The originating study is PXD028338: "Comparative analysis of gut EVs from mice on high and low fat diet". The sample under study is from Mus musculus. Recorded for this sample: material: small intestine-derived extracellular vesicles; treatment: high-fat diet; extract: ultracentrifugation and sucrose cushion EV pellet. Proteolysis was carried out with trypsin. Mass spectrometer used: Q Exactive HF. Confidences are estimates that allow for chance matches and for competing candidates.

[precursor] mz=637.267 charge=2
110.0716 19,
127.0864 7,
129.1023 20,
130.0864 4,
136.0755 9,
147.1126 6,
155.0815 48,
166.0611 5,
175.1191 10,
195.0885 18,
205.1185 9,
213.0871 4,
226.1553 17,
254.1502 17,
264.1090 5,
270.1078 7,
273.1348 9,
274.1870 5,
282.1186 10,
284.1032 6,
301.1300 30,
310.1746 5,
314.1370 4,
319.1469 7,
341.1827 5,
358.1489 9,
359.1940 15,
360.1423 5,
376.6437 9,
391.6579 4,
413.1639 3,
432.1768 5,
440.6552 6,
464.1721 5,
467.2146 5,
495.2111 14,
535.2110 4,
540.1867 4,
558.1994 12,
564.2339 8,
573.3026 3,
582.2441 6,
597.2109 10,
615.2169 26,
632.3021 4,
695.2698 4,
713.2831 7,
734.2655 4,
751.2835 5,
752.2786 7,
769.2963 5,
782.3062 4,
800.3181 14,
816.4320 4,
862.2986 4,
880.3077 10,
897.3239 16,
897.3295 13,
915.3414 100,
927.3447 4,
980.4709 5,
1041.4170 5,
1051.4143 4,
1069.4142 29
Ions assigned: 205.1185 -> y2, 359.1940 -> y4, 301.1300 -> b2, 358.1489 -> b3, 495.2111 -> b4, 582.2441 -> b5, 713.2831 -> b6, 800.3181 -> b7, 915.3414 -> b8, 1069.4142 -> b10, 535.2110 -> b10 2+, 341.1827 -> y4-H2O, 564.2339 -> b5-H2O, 695.2698 -> b6-H2O, 782.3062 -> b7-H2O, 391.6579 -> b7-H2O 2+, 897.3295 -> b8-H2O, 1051.4143 -> b10-H2O, 273.1348 -> a2, 467.2146 -> a4, 1041.4170 -> a10, 127.0864 -> internal PG-CO, 155.0815 -> internal PG, 195.0885 -> internal HG, 213.0871 -> internal DP, 254.1502 -> internal PGV, 264.1090 -> internal GHS-H2O, 270.1078 -> internal DPG, 282.1186 -> internal GHS, 413.1639 -> internal GHSM, 110.0716 -> Imm-H, 136.0755 -> Imm-Y
Top candidate: YHGHSMSDPGVS
Estimated confidence: firm
Other candidates: none found
Modified residues: none; Intensity explained: 65%; Bond coverage: 8 of 11; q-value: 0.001; Protein match: Pyruvate dehydrogenase E1 component subunit alpha, somatic form, mitochondrial (Pdha1, P35486); Species: Mus musculus; Observed mass: 1272.519 Da; Residues the ladder does not order: Y1-H2, P9-G10, V11-S12